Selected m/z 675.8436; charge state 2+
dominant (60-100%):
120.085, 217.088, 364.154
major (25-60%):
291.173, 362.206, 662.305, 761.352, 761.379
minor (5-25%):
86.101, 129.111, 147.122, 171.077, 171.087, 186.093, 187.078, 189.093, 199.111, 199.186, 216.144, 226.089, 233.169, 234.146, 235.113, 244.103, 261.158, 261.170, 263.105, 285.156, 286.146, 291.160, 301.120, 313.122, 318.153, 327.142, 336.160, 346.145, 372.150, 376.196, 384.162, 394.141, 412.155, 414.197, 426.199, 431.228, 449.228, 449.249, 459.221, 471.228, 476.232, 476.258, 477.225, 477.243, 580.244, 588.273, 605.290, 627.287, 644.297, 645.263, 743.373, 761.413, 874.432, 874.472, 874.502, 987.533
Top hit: TDFLIVGENAGSK
P(correct): 99%
Modified residues: none
Theoretical neutral mass: 1349.6827 Da
Error: -7.4 ppm
Matched intensity: 54%
Backbone bonds with an ion: 10 of 12
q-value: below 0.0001
Residues the ladder does not order: T1-D2, S12-K13
Peaks accounted for: 189.093 is a2, 217.088 is b2, 233.169 is int FL-CO, 234.146 is y2, 235.113 is int DF-CO, 261.158 is int FL, 263.105 is int DF, 286.146 is int VGE, 291.160 is y3, 301.120 is int GEN, 336.160 is a3, 346.145 is b3-H2O, 362.206 is y4, 364.154 is b3, 372.150 is int GENA, 449.249 is a4, 459.221 is b4-H2O, 476.258 is y5, 477.243 is b4, 588.273 is y6-NH3, 605.290 is y6, 644.297 is y7-H2O, 645.263 is y7-NH3, 662.305 is y7, 743.373 is y8-H2O, 761.379 is y8, 874.472 is y9, 987.533 is y10

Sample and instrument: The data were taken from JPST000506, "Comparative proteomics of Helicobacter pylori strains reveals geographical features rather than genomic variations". Enzymatic digestion was performed using trypsin.